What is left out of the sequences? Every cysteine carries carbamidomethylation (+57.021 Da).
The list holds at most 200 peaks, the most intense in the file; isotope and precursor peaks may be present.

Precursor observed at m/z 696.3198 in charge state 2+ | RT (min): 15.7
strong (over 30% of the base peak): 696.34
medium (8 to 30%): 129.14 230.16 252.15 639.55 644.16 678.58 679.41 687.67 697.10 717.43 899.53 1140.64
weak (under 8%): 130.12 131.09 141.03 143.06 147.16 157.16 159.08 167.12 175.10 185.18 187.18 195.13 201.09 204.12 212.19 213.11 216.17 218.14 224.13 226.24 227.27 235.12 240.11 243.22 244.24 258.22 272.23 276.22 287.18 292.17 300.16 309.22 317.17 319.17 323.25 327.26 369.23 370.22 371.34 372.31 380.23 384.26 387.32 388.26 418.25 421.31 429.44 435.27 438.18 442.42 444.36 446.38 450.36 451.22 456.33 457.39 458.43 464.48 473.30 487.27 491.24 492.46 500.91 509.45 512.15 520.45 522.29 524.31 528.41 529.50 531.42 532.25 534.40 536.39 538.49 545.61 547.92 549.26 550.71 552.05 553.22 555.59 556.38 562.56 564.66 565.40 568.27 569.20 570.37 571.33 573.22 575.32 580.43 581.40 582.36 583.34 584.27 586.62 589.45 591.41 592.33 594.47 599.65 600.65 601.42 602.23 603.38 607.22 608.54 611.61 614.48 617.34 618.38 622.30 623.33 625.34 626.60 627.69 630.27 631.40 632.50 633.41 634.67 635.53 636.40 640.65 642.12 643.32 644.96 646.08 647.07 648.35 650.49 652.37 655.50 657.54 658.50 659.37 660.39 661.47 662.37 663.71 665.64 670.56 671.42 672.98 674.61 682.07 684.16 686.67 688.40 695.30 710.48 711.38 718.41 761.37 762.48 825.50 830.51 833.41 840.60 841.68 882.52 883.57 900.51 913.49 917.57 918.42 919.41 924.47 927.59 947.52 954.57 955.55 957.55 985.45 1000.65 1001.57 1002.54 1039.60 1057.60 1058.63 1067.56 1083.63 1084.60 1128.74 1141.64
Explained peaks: 175.10 (y1+), 435.27 (y3+), 710.48 (y5+), 825.50 (y6+), 954.57 (y7+), 1083.63 (y8+), 1140.64 (y9+), 639.55 (y10++), 252.15 (b2+), 309.22 (b3+), 438.18 (b4+), 235.12 (b2-NH3+), 292.17 (b3-NH3+), 224.13 (a2+), 687.67 (prec-H2O++), 711.38 (y5+ isotope), 955.55 (y7+ isotope), 1084.60 (y8+ isotope), 1141.64 (y9+ isotope)
Peptide: NHGEEDKFPYR
How sure: near certain
Mods: none | Error: -1.1 ppm | Matched intensity: 15% | Cleavages seen: 8 of 10

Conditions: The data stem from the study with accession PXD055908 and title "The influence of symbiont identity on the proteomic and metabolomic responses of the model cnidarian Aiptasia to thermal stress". Species: Exaiptasia diaphana. Experimental condition: material: host tissue fraction (symbionts removed). Peptides were generated by digestion with trypsin. The instrument was Orbitrap Fusion Lumos, and the fragmentation method was HCD. Fragment m/z values are accurate only to about 0.5.